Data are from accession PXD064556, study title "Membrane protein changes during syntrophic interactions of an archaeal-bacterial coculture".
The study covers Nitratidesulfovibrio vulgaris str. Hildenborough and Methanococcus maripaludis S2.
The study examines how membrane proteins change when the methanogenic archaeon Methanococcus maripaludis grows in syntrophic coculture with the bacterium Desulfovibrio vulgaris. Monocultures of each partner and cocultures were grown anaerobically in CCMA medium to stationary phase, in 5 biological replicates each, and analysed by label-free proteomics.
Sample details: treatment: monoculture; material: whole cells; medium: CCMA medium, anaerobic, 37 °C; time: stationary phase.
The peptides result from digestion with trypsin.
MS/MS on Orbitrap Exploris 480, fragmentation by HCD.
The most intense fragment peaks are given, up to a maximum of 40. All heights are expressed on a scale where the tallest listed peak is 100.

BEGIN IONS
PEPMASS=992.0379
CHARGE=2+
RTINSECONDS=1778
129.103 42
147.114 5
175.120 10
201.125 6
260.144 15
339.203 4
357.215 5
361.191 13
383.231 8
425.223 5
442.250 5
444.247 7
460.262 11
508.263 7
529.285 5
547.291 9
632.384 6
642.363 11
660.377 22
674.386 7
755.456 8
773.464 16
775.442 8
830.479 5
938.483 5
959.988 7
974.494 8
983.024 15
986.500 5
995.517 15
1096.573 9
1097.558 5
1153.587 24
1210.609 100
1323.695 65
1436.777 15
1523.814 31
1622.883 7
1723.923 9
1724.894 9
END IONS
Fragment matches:
ion	m/z
y1	175.120
internal TV	201.125
b2	260.144
b3	361.191
b4-H2O	442.250
b4	460.262
b5-H2O	529.285
b5	547.291
a6	632.384
b6-H2O	642.363
b6	660.377
y6	674.386
b7-H2O	755.456
b7	773.464
y7	775.442
b8	830.479
precursor-H2O^2	983.024
y9	995.517
y10	1096.573
y11	1153.587
y12	1210.609
y13	1323.695
y14	1436.777
y15	1523.814
y16	1622.883
y17	1723.923
ID: MKTVSIIGGTGYTGSELLR
Estimated confidence: confident
Modified residues: none | Elemental formula: C86H147N23O28S | Precursor error: +5.3 ppm | Matched intensity: 78% | Backbone bonds with an ion: 12 of 18 | Organism: Methanococcus maripaludis | Observed mass: 1982.061 Da | Order taken from the database: M1-K2, G11-Y12, G14-L18